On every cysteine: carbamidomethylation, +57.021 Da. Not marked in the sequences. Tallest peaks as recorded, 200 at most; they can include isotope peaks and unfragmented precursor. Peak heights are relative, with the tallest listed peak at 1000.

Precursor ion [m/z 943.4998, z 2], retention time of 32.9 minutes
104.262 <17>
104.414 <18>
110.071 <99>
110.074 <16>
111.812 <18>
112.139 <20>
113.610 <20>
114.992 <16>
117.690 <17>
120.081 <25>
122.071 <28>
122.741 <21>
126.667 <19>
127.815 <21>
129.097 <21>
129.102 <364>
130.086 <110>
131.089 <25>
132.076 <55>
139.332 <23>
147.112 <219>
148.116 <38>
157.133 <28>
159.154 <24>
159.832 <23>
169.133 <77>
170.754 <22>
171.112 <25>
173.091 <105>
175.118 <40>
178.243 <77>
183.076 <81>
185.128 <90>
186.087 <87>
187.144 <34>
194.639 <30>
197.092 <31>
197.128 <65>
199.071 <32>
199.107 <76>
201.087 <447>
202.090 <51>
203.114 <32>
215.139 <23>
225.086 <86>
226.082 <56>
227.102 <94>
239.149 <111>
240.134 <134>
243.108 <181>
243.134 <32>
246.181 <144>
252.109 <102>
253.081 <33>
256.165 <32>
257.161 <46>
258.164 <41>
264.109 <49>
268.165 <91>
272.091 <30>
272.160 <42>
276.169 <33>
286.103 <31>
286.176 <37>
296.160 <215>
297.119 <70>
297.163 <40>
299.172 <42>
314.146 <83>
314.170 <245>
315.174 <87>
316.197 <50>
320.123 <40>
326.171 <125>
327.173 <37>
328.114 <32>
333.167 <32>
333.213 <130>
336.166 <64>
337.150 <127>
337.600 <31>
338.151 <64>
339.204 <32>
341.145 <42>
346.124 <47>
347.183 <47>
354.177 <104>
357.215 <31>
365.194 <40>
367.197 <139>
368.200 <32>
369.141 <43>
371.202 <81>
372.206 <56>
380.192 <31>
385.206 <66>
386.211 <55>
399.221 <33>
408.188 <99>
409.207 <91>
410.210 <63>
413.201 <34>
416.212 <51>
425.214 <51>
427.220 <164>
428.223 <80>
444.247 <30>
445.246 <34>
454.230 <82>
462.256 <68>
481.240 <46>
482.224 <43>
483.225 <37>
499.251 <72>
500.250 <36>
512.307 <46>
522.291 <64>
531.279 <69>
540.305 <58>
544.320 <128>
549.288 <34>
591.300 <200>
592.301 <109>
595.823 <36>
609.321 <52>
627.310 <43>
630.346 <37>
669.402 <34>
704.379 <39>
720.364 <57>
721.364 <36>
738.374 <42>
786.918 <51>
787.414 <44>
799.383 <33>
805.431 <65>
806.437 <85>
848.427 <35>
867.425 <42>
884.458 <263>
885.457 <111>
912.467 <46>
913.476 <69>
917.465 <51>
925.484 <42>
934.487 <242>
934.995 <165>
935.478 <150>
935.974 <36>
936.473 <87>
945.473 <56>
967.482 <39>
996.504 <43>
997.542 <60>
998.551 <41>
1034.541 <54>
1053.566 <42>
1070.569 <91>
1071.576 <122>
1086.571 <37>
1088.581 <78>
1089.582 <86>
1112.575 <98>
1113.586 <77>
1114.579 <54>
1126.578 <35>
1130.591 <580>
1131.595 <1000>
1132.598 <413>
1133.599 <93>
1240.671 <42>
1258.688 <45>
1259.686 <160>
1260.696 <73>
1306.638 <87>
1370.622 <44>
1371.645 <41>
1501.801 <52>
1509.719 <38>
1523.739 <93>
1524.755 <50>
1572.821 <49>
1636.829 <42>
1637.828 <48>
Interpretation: none found

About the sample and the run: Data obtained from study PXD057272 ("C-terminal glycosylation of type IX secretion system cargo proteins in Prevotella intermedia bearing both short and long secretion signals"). The sample was obtained from Prevotella intermedia ATCC 25611 = DSM 20706. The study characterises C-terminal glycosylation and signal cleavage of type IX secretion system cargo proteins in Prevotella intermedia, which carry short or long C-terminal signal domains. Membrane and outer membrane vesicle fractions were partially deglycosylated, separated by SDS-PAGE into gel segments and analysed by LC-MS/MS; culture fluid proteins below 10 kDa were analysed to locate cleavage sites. Anaerobic culture 24 h; membrane, vesicle and culture fluid fractions; partial TFMS deglycosylation; SDS-PAGE into 12 gel segments, in-gel trypsin digestion; nanoLC-MS/MS on Orbitrap Fusion Lumos with FAIMS (-25/-45 V), HCD and targeted CID. Recorded for this sample: strain: ATCC 25611; medium: brain-heart infusion and tryptic soy broth with hemin, vitamin K and cysteine; time: 24 h growth. The peptides come from proteins digested with trypsin. Data were collected on Orbitrap Fusion Lumos.